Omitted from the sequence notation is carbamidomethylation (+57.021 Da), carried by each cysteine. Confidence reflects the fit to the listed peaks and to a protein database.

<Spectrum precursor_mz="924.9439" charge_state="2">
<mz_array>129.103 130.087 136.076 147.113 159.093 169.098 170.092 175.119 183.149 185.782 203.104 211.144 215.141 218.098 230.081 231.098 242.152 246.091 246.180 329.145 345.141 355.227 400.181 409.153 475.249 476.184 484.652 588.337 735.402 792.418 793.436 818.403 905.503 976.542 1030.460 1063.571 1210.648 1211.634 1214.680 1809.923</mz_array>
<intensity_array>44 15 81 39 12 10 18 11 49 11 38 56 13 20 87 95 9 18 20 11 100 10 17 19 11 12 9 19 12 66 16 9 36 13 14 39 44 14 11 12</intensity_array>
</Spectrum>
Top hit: TENMYFSAIGFINDVK (high)
Modifications: none
Monoisotopic mass: 1847.8764 Da
Backbone bonds with an ion: 13 of 15
Protein's organism: Sordaria macrospora
Measured neutral mass: 1847.873 Da
Explained peaks:
129.103,y(1)-H2O
130.087,y(1)-NH3
136.076,immonium Y
147.113,y(1)
203.104,a(2)
231.098,b(2)
242.152,internal AIG
246.091,internal NM
246.180,y(2)
329.145,internal NDV
345.141,b(3)
409.153,internal NMY
475.249,y(4)
476.184,b(4)
588.337,y(5)
735.402,y(6)
792.418,y(7)
905.503,y(8)
976.542,y(9)
1063.571,y(10)
1210.648,y(11)

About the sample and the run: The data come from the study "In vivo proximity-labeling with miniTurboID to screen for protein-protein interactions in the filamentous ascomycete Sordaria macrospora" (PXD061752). The sample was taken from Sordaria macrospora. Sample conditions: material: mycelium, biotin affinity-enriched proteins; medium: Biomalt maize medium. Digestion enzyme: trypsin. Spectrometer: Q Exactive HF. Peaks come from MaxQuant's processed lists, in which most multiply charged fragments are given as 1+.